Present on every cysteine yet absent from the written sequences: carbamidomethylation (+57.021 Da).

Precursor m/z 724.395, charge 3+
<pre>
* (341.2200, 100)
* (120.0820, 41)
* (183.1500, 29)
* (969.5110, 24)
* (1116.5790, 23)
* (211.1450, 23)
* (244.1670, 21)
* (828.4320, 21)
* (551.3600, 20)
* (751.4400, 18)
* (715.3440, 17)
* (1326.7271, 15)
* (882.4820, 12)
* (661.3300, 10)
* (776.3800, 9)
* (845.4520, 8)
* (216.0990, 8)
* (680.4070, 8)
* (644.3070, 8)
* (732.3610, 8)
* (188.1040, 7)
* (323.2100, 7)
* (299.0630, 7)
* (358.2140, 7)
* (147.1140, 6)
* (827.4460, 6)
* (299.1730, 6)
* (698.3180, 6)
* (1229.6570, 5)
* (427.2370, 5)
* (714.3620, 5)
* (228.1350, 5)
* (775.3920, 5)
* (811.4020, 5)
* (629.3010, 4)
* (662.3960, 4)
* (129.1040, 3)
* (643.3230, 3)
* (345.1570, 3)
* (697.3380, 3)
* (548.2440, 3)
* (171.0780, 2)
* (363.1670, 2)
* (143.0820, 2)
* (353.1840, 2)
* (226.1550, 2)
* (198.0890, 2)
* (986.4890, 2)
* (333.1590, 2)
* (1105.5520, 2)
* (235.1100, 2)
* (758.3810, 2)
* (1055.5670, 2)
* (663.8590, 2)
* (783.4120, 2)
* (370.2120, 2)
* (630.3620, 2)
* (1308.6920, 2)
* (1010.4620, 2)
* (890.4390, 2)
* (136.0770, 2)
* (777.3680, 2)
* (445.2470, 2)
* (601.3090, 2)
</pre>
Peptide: NTFANLALPLFSMAEPLPPK [0.99]
Observed mass: 2170.163 Da; Stretches of unproven order: N1-T2, A4-N5, P16-L17
Annotated peaks: 341.2200 y3; 120.0820 imm. F; 183.1500 int. LP-CO; 969.5110 y9; 1116.5790 y10; 211.1450 int. LP; 244.1670 y2; 828.4320 b8-NH3; 551.3600 y5; 751.4400 y7; 715.3440 b7-NH3; 1326.7271 y12; 882.4820 y8; 661.3300 b6; 845.4520 b8; 216.0990 b2; 680.4070 y6; 644.3070 b6-NH3; 732.3610 b7; 188.1040 a2; 323.2100 y3-H2O; 358.2140 int. PLF; 147.1140 y1; 827.4460 b8-H2O; 299.1730 int. ANL; 1229.6570 y11; 714.3620 b7-H2O; 228.1350 int. NL; 662.3960 y6-H2O; 129.1040 y1-H2O; 643.3230 b6-H2O; 345.1570 b3-H2O; 548.2440 b5; 363.1670 b3; 226.1550 y2-H2O; 198.0890 b2-H2O; 333.1590 int. FAN; 235.1100 int. FS; 663.8590 y12^2; 370.2120 int. ANLA; 1308.6920 y12-H2O; 445.2470 int. PLFS

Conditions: The analysed material came from Arabidopsis thaliana. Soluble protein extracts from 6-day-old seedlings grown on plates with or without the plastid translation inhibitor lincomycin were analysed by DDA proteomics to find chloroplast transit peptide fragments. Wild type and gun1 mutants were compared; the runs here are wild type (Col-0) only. Proteolysis: trypsin. Data were collected on Q Exactive.